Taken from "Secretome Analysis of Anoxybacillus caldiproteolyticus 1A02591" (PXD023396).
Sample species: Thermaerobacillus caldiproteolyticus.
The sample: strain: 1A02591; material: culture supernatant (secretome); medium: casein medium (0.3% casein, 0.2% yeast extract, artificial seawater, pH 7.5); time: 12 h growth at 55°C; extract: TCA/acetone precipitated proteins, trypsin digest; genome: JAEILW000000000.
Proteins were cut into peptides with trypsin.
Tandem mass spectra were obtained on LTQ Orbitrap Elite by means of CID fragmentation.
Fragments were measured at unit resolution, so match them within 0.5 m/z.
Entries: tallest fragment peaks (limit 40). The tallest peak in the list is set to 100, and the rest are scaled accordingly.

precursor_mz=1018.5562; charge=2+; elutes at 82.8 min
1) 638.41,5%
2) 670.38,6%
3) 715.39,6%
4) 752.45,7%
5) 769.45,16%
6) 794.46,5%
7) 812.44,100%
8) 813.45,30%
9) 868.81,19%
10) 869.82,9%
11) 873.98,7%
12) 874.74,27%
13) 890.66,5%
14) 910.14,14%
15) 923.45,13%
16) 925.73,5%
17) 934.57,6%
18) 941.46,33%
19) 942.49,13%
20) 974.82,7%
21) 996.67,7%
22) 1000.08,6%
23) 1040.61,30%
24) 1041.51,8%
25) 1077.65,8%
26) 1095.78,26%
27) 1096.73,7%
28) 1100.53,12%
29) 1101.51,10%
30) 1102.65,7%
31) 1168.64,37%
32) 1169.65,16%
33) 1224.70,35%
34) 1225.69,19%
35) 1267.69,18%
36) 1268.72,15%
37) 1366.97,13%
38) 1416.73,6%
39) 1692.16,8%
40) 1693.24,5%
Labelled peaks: [(812.44, "y8"), (1168.64, "y11"), (1224.70, "b12"), (941.46, "y9"), (1040.61, "y10"), (813.45, "y8 isotope"), (1095.78, "b11"), (1225.69, "b12 isotope"), (868.81, "b9 or y17(2+)"), (1267.69, "y12"), (1169.65, "y11 isotope"), (769.45, "b8"), (1268.72, "y12 isotope"), (923.45, "y9-H2O"), (942.49, "y9 isotope"), (1366.97, "y13"), (1692.16, "b17"), (1041.51, "y10 isotope"), (1077.65, "b11-H2O"), (996.67, "b10"), (752.45, "b8-NH3"), (1096.73, "b11 isotope"), (670.38, "b7"), (715.39, "y7"), (794.46, "y8-H2O"), (1693.24, "b17 isotope")]
Candidate: LADLGAEVVKVEPPTGDLGR
Conf.: high
Competing matches: n/a
PTMs: none
Molecular formula: C89H150N24O30
Calculated mass: 2035.0950 Da
Matched intensity: 80%
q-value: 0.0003
Order not shown by the fragments: L1-E7, P14-D17, L18-R20